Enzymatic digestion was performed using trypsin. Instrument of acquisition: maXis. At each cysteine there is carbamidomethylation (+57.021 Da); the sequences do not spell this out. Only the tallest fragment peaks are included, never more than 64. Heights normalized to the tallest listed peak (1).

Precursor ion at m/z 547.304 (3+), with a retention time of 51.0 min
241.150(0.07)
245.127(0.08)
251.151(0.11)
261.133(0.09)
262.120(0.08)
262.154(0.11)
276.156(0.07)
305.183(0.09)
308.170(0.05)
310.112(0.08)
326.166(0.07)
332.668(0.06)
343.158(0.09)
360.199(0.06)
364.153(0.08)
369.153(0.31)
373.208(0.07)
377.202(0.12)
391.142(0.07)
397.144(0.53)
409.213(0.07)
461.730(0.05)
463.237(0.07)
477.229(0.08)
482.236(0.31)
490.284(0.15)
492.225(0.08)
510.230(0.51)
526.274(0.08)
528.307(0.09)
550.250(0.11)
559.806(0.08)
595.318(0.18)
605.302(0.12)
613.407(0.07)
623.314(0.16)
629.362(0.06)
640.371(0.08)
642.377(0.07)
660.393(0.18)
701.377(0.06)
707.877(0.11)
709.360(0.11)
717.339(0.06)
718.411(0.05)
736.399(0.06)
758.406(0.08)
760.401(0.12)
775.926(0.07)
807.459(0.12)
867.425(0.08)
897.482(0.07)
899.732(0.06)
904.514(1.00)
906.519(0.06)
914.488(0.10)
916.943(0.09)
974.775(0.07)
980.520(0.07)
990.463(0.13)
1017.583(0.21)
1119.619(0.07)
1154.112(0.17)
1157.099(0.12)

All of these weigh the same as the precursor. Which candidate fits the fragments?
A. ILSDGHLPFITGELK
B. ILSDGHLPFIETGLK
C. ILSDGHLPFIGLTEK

Candidate C, ILSDGHLPFIGLTEK. The b and y ion matches total 7 for A, 7 for B and 9 for C.

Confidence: 0.99
Annotated peaks: 276.156 y2+ | 308.170 int GHL | 310.112 int DGH | 377.202 y3+ | 397.144 int SDGH | 490.284 y4+ | 595.318 a6+ | 605.302 b6-H2O+ | 623.314 b6+ | 629.362 int PFIGLT | 642.377 y6-H2O+ | 660.393 y6+ | 736.399 b7+ | 807.459 y7+ | 904.514 y8+ | 980.520 b9+